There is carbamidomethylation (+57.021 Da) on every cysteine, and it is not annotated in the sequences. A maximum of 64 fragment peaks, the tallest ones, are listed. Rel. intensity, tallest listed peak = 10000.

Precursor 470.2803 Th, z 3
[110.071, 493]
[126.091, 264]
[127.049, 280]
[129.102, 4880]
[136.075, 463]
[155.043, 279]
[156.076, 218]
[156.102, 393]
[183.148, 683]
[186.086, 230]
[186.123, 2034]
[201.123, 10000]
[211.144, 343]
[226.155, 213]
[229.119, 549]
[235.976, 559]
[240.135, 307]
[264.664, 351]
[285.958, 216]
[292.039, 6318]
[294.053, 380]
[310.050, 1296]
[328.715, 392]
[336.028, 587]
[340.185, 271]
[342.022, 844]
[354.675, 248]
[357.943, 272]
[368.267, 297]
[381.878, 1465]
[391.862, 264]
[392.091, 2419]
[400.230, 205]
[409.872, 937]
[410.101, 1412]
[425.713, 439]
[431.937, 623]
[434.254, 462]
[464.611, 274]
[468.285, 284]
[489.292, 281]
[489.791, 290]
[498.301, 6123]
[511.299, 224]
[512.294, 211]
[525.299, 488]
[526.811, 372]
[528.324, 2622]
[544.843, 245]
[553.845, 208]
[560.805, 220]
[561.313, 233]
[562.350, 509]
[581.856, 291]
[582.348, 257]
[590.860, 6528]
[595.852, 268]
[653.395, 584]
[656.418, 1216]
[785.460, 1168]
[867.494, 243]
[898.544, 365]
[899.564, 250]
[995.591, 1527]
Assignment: DIGKPIEKGPRAK [very high, 99%]
Chemical formula: C62H109N19O18 | Calculated monoisotopic mass: 1407.8198 Da | Backbone bonds with an ion: 8 of 12
Peak identities: a2 201.123, y11++ 590.860, y9++ 498.301, y1-H2O 129.102, y5 528.324, GK internal 186.123, y9 995.591, y6 656.418, y7 785.460, PI-CO internal 183.148, y12+++ 431.937, b2 229.119, y10++ 562.350, PIEKG internal 525.299, y6++ 328.715, y8 898.544, y5++ 264.664, PI internal 211.144, y11-H2O++ 581.856, y9-NH3++ 489.791, y9-H2O++ 489.292, PIE internal 340.185, y11-NH3++ 582.348, y5-NH3 511.299, KP internal 226.155

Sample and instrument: Sample: Homo sapiens. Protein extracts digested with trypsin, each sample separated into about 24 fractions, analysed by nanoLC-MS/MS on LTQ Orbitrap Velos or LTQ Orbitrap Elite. Protein digestion was performed with trypsin. The peptide ions were fragmented by HCD.